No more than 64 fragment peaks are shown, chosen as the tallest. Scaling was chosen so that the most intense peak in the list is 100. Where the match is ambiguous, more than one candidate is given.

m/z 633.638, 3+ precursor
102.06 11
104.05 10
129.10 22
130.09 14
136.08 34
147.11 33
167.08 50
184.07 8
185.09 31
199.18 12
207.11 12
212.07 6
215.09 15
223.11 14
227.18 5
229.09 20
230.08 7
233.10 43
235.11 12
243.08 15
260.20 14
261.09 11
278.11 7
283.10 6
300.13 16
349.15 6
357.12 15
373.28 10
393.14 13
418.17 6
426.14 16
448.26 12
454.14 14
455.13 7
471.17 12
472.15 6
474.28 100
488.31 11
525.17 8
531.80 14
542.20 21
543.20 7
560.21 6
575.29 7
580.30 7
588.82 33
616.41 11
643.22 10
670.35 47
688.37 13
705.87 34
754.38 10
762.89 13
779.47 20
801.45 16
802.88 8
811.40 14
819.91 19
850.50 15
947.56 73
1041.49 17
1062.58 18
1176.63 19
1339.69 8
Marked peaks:
102.06,a1
104.05,immonium M
129.10,y1-H2O
130.09,y1-NH3
136.08,immonium Y
147.11,y1
199.18,int(II-CO)
207.11,int(AY-CO)
227.18,int(II)
229.09,int(NN)
230.08,int(ND)
233.10,a2
235.11,int(AY)
243.08,b2-H2O
260.20,y2
261.09,b2
278.11,int(YN)
300.13,int(NNA)
349.15,int(NAY)
357.12,b3-H2O
373.28,y3
393.14,int(YND)
471.17,b4-H2O
472.15,b4-NH3
474.28,y8 2+
488.31,y4
531.80,y9 2+
542.20,b5-H2O
560.21,b5
575.29,int(PAYKD)
580.30,y10-NH3 2+
588.82,y10 2+
616.41,y5
670.35,y11 2+
688.37,int(PAYKDI)
705.87,y12 2+
754.38,y13-NH3 2+
762.89,y13 2+
779.47,y6
811.40,y14-NH3 2+
819.91,y14 2+
850.50,y7
947.56,y8
1062.58,y9
1176.63,y10
1339.69,y11
Candidate: EMNNAYNDPAYKDIIK [99%]
PTMs: none
Formula: C83H127N21O28S
Intensity explained: 78%
Bonds covered: 14 of 15
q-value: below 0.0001
Residues the ladder does not order: E1-M2

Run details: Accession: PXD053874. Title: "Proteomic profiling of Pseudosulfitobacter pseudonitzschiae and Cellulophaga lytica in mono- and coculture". Organisms in this study: Cellulophaga lytica and Pseudosulfitobacter pseudonitzschiae. Sample conditions: material: cells from agar colonies; medium: RMAR agar (1.2% agar). Protease: trypsin. Fragmentation: HCD; instrument: Orbitrap Exploris 480.